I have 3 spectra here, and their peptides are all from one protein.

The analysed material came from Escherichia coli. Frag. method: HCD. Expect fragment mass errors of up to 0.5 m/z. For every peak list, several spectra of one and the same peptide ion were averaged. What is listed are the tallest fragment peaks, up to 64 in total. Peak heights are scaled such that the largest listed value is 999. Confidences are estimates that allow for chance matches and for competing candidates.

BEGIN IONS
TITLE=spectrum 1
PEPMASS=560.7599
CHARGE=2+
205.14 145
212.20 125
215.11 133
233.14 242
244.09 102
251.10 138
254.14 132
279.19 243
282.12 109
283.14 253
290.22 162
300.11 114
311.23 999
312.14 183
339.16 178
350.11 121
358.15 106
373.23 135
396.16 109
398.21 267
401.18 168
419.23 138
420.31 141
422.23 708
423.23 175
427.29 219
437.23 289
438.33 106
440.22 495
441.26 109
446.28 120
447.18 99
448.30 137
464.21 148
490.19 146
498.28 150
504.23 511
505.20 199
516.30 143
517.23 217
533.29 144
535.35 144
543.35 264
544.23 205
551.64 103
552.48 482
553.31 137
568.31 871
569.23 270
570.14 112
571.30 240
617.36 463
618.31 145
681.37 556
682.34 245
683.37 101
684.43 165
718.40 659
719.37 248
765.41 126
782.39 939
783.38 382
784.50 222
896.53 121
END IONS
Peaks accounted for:
ion	m/z
a4	311.23
y6	782.39
y4	568.31
b5-18	422.23
y5	681.37
b5	440.22
y6 13C	783.38
y3	437.23
y4 13C	569.23
y5 13C	682.34
b4	339.16
b7	684.43
y2	290.22
b6-18	535.35
y3-18	419.23
y7(2+)	448.30
y6-17	765.41
b5 13C	441.26
y3 13C	438.33
Suggested sequence: Q(pyro)GGITLMM(ox)DR, fairly confident; alternatively Q(pyro)GGITLM(ox)MDR, doubtful

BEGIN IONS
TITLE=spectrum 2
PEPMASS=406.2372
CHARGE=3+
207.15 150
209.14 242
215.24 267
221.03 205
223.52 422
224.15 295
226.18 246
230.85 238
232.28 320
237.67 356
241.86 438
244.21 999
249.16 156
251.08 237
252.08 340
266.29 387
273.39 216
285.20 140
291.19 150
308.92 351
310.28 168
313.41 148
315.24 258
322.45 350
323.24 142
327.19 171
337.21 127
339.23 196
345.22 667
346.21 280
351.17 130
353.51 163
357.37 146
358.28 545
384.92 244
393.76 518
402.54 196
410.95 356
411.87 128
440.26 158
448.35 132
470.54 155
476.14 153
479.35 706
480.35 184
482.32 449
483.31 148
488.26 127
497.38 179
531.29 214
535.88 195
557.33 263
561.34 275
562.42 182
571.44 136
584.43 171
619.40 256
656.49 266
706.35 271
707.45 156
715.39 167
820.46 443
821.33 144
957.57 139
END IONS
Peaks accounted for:
ion	m/z
y2 or b2	244.21
y5	561.34
b6	656.49
b5	557.33
y3	315.24
b2-18 or y2-18	226.18
b3-18	339.23
b7(2+)	402.54
b10(2+) or y10-18(2+)	535.88
b4-18	440.26
Suggested sequence: KDITVVM(ox)VAPK, confident

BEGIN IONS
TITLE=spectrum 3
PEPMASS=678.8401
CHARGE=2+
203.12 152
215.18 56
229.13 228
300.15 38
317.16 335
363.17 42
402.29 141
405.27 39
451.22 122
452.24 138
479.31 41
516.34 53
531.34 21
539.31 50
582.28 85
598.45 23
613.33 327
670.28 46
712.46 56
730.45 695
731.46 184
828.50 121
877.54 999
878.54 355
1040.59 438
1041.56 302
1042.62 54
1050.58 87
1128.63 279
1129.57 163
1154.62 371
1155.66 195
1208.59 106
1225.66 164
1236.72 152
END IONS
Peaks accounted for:
ion	m/z
y7	877.54
y6	730.45
y8	1040.59
y9	1154.62
y7 13C	878.54
b3	317.16
y10(2+)	613.33
y8 13C	1041.56
y9 13C	1155.66
y6 13C	731.46
y10	1225.66
b2	203.12
y3	402.29
a4	452.24
y10-17	1208.59
y6-18	712.46
b3-17	300.15
y5-18	598.45
Suggested sequence: MANYFNTLNLR, confident

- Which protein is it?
  Ketol-acid reductoisomerase (NADP(+)) (ilvC, P05793).

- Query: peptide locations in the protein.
  MANYFNTLNLR (1-11), KDITVVMVAPK (145-155), QGGITLMMDR (267-276).

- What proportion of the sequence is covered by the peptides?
  Together they cover 32 out of 491 residues (7%).